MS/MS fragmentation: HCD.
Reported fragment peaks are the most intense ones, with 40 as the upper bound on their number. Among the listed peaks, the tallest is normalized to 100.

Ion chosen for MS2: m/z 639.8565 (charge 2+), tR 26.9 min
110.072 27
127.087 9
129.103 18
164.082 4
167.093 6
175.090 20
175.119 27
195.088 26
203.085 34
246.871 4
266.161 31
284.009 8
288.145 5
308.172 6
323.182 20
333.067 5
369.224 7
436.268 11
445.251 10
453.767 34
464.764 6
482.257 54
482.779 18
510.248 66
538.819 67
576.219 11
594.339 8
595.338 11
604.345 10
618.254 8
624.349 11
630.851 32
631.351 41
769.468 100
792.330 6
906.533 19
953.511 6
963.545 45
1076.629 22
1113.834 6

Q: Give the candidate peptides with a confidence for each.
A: {"AMLGHKPVGVNR": "firm"}

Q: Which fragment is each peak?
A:
H immonium: 110.072
internal-GH-28: 167.093
a2: 175.090
y1: 175.119
internal-GH: 195.088
b2: 203.085
internal-HK: 266.161
internal-LGH: 308.172
internal-GHK: 323.182
internal-LGHK: 436.268
y4: 445.251
y8^2: 453.767
a5: 482.257
b5: 510.248
y10^2: 538.819
y11^2: 604.345
y6-17: 624.349
p-18^2: 630.851
p-17^2: 631.351
y7: 769.468
y8: 906.533
y9: 963.545
y10: 1076.629

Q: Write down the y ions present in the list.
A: y1, y4, y7, y8, y9, y10 and y11.

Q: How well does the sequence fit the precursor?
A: Calc. m/z 639.8586, error -3.3 ppm.

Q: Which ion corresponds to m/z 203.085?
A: The annotation at m/z 203.085 is b2, which stands for the first 2 residues (AM), charge 1+.